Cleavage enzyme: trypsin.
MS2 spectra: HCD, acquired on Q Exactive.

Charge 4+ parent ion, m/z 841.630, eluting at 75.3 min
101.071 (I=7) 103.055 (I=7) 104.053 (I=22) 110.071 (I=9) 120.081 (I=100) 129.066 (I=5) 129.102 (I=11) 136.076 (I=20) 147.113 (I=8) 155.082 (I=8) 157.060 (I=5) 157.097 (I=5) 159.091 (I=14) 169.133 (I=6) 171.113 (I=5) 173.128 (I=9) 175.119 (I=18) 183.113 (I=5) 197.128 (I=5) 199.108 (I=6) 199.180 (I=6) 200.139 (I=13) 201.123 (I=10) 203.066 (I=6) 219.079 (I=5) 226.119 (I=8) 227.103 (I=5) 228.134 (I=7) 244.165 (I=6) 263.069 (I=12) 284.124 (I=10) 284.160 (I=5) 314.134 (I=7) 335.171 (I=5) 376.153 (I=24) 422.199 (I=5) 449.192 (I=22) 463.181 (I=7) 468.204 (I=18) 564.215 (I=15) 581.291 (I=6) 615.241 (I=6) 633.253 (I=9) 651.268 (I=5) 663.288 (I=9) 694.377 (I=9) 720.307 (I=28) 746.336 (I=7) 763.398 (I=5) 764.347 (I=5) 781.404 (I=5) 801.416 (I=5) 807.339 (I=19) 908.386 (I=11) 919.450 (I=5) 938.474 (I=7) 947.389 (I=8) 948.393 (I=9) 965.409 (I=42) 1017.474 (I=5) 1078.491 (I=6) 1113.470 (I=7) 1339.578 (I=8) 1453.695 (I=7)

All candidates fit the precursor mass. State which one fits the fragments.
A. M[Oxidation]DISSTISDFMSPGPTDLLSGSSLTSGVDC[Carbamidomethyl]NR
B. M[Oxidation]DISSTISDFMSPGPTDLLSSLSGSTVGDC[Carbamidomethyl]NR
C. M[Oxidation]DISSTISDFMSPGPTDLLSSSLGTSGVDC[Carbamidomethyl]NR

M[Oxidation]DISSTISDFMSPGPTDLLSSSLGTSGVDC[Carbamidomethyl]NR, choice C. Matched b and y ions: 14 for A, 13 for B and 16 for C.

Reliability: confident, 99%
Assignments: 104.053 Imm-M | 120.081 Imm-F | 129.102 internal-GV-CO | 155.082 internal-PG | 157.097 internal-GV | 171.113 internal-LG | 173.128 internal-IS-CO | 175.119 y(1) | 183.113 internal-IS-H2O | 199.108 internal-PT | 201.123 internal-IS | 203.066 internal-SD | 219.079 internal-MS | 263.069 b(2) | 314.134 internal-PTD | 376.153 b(3) | 449.192 y(3) | 463.181 b(4) | 468.204 internal-PGPTD | 564.215 y(4) | 581.291 internal-PGPTDL | 633.253 b(6)-H2O | 651.268 b(6) | 663.288 y(5) | 720.307 y(6) | 746.336 b(7)-H2O | 764.347 b(7) | 807.339 y(7) | 908.386 y(8) | 947.389 y(9)-H2O | 948.393 b(9)-H2O | 965.409 y(9) | 1078.491 y(10) | 1113.470 b(10) | 1339.578 y(13)